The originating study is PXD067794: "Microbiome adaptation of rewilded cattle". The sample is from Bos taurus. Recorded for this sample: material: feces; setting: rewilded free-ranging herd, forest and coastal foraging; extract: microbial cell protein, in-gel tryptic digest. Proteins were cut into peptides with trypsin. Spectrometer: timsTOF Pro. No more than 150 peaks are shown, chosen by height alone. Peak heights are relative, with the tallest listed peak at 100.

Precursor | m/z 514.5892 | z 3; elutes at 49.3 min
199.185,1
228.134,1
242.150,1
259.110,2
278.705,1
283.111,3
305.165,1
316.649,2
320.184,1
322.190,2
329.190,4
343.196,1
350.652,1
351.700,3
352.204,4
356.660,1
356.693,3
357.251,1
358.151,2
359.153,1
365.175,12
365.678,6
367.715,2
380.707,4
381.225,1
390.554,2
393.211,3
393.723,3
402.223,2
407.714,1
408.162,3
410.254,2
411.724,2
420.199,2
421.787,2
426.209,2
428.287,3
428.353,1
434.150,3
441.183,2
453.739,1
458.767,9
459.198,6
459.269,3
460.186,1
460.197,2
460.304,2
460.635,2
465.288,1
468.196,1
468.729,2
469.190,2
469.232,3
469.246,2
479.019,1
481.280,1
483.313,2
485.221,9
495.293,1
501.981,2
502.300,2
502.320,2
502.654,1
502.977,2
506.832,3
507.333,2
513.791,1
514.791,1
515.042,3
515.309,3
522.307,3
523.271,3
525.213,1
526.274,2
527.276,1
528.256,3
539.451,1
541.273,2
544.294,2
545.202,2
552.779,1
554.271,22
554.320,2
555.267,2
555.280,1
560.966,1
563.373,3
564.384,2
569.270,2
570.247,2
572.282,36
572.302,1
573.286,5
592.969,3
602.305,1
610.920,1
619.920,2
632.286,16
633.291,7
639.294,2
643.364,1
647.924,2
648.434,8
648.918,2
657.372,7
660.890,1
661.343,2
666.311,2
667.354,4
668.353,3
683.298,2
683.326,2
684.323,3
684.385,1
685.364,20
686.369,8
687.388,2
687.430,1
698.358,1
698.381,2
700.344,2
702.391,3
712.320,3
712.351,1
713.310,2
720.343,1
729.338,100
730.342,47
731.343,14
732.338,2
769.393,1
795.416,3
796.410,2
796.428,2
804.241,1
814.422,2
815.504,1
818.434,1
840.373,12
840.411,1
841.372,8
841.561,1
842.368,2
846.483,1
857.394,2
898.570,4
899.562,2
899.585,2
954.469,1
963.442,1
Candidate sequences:
1. YGHTLIQPFM[+31.9898]FR - 90%
Mods: dioxidation on M10; Chemical formula: C72H104N18O18S; Calculated monoisotopic mass: 1540.7497 Da; Precursor error: -2.5 ppm; Matched intensity: 61%; Bonds covered: 10 of 11; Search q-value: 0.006; Taxon: Bos taurus; Precursor neutral mass: 1540.746 Da
Fragment ions:
242.150 → int(IQ)
305.165 → y2-NH3
316.649 → y4²⁺
322.190 → y2
356.660 → y5-NH3²⁺
358.151 → b3
365.175 → y5²⁺
365.678 → y5²⁺ M+1
441.183 → b4-H2O
459.198 → b4
460.197 → b4 M+1
468.196 → y3-NH3
485.221 → y3
554.271 → b5-H2O
572.282 → b5
573.286 → b5 M+1
632.286 → y4
633.291 → y4 M+1
657.372 → a6
661.343 → y10²⁺
667.354 → b6-H2O
668.353 → b6-H2O M+1
684.323 → b11²⁺
685.364 → b6
686.369 → b6 M+1
712.320 → y5-NH3
729.338 → y5
730.342 → y5 M+1
731.343 → y5 M+2
795.416 → b7-H2O
840.373 → y6-NH3
841.372 → y6-NH3 M+1
857.394 → y6